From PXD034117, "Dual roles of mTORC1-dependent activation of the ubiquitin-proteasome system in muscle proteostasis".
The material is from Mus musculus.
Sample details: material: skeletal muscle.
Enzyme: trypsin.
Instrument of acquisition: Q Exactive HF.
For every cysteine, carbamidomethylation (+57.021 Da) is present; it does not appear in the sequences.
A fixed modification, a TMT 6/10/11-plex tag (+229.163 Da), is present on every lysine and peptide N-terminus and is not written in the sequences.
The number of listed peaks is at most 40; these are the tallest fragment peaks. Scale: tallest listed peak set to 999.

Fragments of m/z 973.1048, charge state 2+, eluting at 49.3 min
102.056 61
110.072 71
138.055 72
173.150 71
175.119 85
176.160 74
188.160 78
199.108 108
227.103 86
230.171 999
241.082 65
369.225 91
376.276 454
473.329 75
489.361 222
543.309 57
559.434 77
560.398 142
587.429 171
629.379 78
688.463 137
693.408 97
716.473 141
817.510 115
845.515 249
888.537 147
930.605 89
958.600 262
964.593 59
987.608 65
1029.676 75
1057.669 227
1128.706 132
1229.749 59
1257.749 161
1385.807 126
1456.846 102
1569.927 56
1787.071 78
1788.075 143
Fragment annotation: [(376.276, "y1"), (489.361, "y2"), (560.398, "y3"), (688.463, "y4"), (888.537, "y6"), (987.608, "y7"), (587.429, "b1"), (716.473, "b2"), (845.515, "b3"), (958.600, "b4"), (1057.669, "b5"), (1128.706, "b6"), (1257.749, "b7"), (629.379, "b7++"), (1385.807, "b8"), (693.408, "b8++"), (1456.846, "b9"), (1569.927, "b10"), (559.434, "a1"), (930.605, "a4"), (1029.676, "a5"), (1229.749, "a7"), (964.593, "precursor-NH3++"), (102.056, "immonium E"), (230.171, "tag ion")]
Leading candidate: KEELVAEQALK
Confidence: about even
Alternative assignments: KEELVAEQAIK (about even)
Measured neutral mass: 1944.195 Da